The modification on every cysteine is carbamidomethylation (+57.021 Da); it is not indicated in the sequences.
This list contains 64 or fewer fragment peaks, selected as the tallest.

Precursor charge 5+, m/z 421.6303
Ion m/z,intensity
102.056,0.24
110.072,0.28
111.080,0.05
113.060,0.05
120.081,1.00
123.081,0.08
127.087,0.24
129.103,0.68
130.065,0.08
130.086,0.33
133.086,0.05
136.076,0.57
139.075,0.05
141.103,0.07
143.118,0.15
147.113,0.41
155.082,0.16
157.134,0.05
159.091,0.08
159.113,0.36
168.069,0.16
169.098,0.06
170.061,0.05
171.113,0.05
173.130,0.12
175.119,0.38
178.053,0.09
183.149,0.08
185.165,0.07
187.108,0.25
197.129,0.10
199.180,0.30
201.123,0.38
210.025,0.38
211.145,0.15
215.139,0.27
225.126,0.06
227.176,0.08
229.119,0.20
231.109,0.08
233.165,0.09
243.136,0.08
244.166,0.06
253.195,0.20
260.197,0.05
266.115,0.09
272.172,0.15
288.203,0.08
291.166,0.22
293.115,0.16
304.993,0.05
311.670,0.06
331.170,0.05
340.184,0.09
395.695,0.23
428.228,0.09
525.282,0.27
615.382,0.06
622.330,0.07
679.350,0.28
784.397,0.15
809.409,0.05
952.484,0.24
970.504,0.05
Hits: {"NSDRTPLVSVLLEGPPHSGK isolated at M+1": 0.90}
PTMs: none | Backbone bonds with an ion: 8 of 19 | Measured neutral mass: 2103.115 Da (M+1 peak) | Order taken from the database: N1-L7, V8-S9, V10-E13, S18-G19
Peaks accounted for:
y_1 147.113
y_3 291.166
y_4 428.228
y_5 525.282
y_6 622.330
y_6(2+) 311.670
y_7 679.350
y_7(2+) 340.184
b_7 784.397
b_9 970.504
y_1-18 129.103
y_1-17 130.086
y_2-17 187.108
y_7-18(2+) 331.170
y_8-18(2+) 395.695
b_9-18 952.484
imm. E 102.056
imm. H 110.072

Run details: Sample from Homo sapiens. Sample conditions: material: colon tissue; method: LC-MS/MS, Q Exactive HF. The protease here was trypsin. Note that fragmentation was by HCD.